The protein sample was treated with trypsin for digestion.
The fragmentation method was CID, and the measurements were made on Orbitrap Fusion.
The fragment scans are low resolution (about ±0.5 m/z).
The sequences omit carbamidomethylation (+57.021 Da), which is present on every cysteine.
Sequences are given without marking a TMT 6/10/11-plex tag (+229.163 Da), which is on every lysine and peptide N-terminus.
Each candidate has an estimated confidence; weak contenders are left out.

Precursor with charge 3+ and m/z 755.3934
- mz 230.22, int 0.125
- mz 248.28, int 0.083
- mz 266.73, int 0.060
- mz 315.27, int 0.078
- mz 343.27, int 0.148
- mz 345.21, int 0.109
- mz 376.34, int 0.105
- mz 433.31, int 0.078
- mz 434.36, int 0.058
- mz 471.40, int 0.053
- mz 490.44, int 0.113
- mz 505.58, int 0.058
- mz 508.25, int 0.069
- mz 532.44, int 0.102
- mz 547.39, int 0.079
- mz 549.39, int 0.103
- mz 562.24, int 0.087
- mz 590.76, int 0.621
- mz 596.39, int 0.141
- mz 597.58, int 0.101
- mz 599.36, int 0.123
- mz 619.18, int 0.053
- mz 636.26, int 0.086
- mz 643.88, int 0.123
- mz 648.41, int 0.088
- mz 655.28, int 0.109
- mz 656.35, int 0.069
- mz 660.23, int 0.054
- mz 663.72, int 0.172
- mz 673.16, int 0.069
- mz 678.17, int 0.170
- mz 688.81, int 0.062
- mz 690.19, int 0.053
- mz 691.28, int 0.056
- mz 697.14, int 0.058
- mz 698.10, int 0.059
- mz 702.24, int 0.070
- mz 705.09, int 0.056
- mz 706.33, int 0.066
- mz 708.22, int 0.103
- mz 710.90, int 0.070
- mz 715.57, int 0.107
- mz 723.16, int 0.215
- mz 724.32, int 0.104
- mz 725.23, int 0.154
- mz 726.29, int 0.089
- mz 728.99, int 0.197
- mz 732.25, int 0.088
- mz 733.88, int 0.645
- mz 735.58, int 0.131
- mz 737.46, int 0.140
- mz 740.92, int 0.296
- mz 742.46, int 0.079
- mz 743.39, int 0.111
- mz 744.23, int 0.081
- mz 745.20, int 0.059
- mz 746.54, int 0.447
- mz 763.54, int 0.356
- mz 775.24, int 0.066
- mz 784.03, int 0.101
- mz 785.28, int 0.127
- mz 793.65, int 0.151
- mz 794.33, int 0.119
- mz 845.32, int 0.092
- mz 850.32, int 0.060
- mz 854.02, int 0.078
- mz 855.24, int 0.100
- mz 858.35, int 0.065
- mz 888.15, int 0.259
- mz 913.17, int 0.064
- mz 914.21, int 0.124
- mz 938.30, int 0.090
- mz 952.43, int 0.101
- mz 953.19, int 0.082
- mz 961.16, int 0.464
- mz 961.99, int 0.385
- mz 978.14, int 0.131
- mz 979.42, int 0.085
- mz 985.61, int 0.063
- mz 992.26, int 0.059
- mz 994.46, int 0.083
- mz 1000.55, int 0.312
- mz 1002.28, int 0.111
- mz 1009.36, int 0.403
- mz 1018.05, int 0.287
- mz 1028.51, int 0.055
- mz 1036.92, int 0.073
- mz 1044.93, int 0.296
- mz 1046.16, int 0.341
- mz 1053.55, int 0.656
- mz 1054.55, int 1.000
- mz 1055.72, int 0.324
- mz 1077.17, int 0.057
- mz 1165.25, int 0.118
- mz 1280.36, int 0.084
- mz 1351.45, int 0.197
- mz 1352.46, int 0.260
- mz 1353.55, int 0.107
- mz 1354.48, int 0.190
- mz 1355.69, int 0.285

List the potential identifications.
IFGTDSQYNAYNEKR
Confidence: 0.99
Competing matches: none

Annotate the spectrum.
266.73 y2 2+ | 315.27 a1 | 343.27 b1 | 505.58 y6 2+ | 532.44 y2 | 547.39 b3 | 562.24 y7 2+ or b8-H2O 2+ | 643.88 y8 2+ | 648.41 b4 | 663.72 b10 2+ | 708.22 y9 2+ | 742.46 y10-H2O 2+ | 763.54 b5 | 888.15 y13 2+ | 961.16 y14 2+ | 1009.36 y6

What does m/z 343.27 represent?
Peak at m/z 343.27, assigned b1: the first residue (I), charge 1+.

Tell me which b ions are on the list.
b1, b3, b4, b5 and b10.

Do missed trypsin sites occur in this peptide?
The missed-cleavage count is 1, with no cut after K14.